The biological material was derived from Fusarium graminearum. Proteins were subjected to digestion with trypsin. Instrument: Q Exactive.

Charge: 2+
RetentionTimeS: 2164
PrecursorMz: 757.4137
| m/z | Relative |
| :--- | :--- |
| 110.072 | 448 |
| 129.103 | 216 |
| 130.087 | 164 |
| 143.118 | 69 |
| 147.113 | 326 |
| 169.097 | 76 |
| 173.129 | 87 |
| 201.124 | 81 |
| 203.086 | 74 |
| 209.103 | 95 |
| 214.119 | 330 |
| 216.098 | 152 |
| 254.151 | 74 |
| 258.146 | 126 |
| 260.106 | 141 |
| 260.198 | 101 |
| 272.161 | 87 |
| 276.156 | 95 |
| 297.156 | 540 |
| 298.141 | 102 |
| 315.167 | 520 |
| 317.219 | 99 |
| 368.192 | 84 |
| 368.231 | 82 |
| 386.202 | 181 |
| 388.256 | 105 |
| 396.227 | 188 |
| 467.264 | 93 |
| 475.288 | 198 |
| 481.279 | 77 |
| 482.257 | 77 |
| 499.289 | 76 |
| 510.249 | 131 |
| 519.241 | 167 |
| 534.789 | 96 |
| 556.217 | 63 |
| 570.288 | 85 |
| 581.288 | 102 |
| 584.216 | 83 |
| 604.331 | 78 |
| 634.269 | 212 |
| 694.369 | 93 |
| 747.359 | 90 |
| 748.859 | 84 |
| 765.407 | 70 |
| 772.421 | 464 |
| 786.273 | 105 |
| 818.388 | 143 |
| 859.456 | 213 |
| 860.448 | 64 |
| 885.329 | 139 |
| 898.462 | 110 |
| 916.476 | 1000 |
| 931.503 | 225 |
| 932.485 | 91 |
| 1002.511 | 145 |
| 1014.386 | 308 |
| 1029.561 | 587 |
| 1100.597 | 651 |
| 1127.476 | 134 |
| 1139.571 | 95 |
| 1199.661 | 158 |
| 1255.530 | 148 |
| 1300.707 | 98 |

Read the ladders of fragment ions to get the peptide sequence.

Precursor m/z 757.4137 at 2+ works out to 1512.813 Da neutral mass.

y ladder, starting at 19.018 for water plus a proton, read from the C-terminus:
y1 147.113: +128.095 = K
y2 260.198: +113.085 = L/I
y3 317.219: +57.021 = G
y4 388.256: +71.037 = A
y5 475.288: +87.032 = S
y6 604.331: +129.043 = E
y8 772.421: +168.090 = a gap (could be A + P, in either order)
y9 859.456: +87.035 = S
y10 916.476: +57.020 = G
y11 1029.561: +113.085 = L/I
y12 1100.597: +71.036 = A
y13 1199.661: +99.064 = V
y14 1300.707: +101.046 = T
Taking the last y ion from MH+ leaves 213.11 = a gap (could be G + R, or N + V, in either order)

In the b series, reading runs from the N-terminus and begins at a proton (1.007):
b2 214.119: +213.112 = a gap (could be G + R, or N + V, in either order)
b3 315.167: +101.048 = T

Together the steps give (213.112 Da)TVALGS(168.090 Da)ESAGLK, with each open stretch written as its mass. L = Leu or Ile.

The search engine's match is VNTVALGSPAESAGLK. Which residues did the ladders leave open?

213.112 = VN (calculated 213.111)
168.090 = PA (calculated 168.090)
Its calculated mass is 1512.815 Da, and the precursor gives 1512.813.

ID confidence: 99%
Interpreted peaks: {"y1 +K": 147.113, "y2 +L": 260.198, "y3 +G": 317.219, "y4 +A": 388.256, "y5 +S": 475.288, "y6 +E": 604.331, "y8 +PA": 772.421, "y9 +S": 859.456, "y10 +G": 916.476, "y11 +L": 1029.561, "y12 +A": 1100.597, "y13 +V": 1199.661, "y14 +T": 1300.707, "b2 +VN": 214.119, "b3 +T": 315.167, "y1-H2O": 129.103, "y1-NH3": 130.087, "y10-H2O": 898.462, "b3-H2O": 297.156, "b3-NH3": 298.141, "b4-H2O": 396.227, "b5-H2O": 467.264, "internal PA": 169.097, "internal TV-CO": 173.129, "internal TV": 201.124, "internal NT": 216.098, "internal TVA-H2O": 254.151, "internal LGS": 258.146, "internal TVA": 272.161, "internal NTVA": 386.202}